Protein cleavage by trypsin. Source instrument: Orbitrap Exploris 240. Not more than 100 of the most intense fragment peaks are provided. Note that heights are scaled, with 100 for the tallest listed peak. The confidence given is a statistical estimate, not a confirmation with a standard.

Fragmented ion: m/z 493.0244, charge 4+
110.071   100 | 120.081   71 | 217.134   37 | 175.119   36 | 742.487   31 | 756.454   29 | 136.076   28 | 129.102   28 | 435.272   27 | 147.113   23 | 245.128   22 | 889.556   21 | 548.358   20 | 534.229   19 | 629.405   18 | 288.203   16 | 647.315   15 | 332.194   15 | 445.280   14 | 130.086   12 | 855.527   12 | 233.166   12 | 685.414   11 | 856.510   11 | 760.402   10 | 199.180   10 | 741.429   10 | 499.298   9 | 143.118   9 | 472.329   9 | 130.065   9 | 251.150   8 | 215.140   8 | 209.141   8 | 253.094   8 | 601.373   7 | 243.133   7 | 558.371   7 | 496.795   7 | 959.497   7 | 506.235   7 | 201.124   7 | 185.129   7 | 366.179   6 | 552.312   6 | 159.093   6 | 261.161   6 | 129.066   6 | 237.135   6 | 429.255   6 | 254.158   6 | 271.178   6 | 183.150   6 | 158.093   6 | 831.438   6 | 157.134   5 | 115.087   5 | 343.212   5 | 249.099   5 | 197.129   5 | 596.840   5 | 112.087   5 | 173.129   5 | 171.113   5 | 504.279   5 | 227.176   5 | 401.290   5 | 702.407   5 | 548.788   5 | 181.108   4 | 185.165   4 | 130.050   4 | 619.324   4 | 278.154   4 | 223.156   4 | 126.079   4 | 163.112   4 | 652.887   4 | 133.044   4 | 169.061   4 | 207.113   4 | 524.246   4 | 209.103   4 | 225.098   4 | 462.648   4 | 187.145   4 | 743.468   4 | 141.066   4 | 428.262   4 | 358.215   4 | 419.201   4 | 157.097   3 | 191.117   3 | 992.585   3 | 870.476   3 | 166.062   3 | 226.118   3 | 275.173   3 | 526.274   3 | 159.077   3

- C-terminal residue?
  Arginine (R)

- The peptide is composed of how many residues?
  17 amino acid residues.

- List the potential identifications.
  EGIDHLLAQHVAHLFIR [high, 99%]

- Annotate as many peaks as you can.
  110.071 immonium H | 112.087 immonium R-NH3 | 120.081 immonium F | 143.118 internal GI-CO | 157.134 internal LA-CO | 158.093 y1-NH3 | 159.077 a2 | 169.061 b2-H2O | 171.113 internal GI | 175.119 y1 | 181.108 internal AH-CO | 185.129 internal LA | 199.180 internal LL-CO | 209.103 internal AH | 209.141 internal HV-CO | 223.156 internal HL-CO | 225.098 internal DH-CO | 227.176 internal LL | 233.166 internal LF-CO | 237.135 internal HV | 251.150 internal HL | 253.094 internal DH | 261.161 internal LF | 271.178 y2-NH3 | 288.203 y2 | 343.212 y5++ | 366.179 internal IDH | 428.262 y7++ | 435.272 y3 | 496.795 y8++ | 534.229 b5-H2O | 548.358 y4 | 548.788 b10-H2O++ | 552.312 y9-NH3++ | 647.315 b6-H2O | 652.887 y11++ | 685.414 y5 | 756.454 y6 | 760.402 b7-H2O | 831.438 b8-H2O | 855.527 y7 | 959.497 b9-H2O | 992.585 y8

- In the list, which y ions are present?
  y1, y2, y3, y4, y5, y6, y7, y8 and y11.